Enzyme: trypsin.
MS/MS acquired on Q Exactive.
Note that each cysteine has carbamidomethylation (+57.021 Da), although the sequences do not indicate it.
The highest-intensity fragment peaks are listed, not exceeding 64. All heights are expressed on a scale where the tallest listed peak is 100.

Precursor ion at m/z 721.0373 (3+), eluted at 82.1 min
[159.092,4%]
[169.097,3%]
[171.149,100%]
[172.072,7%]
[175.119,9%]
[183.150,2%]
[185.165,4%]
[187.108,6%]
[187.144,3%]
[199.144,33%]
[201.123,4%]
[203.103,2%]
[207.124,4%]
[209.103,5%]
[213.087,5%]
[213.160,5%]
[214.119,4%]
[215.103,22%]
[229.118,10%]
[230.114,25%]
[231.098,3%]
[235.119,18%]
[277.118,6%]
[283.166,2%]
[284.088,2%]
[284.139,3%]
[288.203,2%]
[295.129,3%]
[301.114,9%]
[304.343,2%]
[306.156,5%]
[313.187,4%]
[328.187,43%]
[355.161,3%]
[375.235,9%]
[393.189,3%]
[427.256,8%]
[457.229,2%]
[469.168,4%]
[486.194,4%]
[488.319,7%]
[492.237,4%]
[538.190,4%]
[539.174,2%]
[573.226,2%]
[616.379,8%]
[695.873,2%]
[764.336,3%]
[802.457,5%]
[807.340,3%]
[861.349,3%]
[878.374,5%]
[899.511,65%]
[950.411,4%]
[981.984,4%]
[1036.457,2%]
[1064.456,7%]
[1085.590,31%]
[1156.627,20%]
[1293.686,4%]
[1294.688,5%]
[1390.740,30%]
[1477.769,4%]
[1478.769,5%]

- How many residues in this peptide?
  A total of 19 residues.

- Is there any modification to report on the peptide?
  The answer is no.

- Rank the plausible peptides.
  {"VVNGENASPHAWPWQISLR": "high"}

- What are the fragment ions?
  [(159.092, "Imm-W"), (171.149, "a2"), (172.072, "int NG"), (175.119, "y1"), (199.144, "b2"), (201.123, "int IS"), (207.124, "int PH-CO"), (209.103, "int HA"), (214.119, "int VN"), (235.119, "int PH"), (284.139, "int WP"), (288.203, "y2"), (301.114, "int NGE"), (306.156, "int PHA"), (313.187, "b3"), (375.235, "y3"), (393.189, "int ASPH"), (488.319, "y4"), (492.237, "int PHAW"), (616.379, "y5"), (695.873, "y11++"), (802.457, "y6"), (899.511, "y7"), (981.984, "y17++"), (1085.590, "y8"), (1156.627, "y9"), (1293.686, "y10"), (1294.688, "y10 13C"), (1390.740, "y11"), (1477.769, "y12"), (1478.769, "y12 13C")]

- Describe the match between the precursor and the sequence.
  Against the calculated m/z of 721.0361, the error is +1.7 ppm.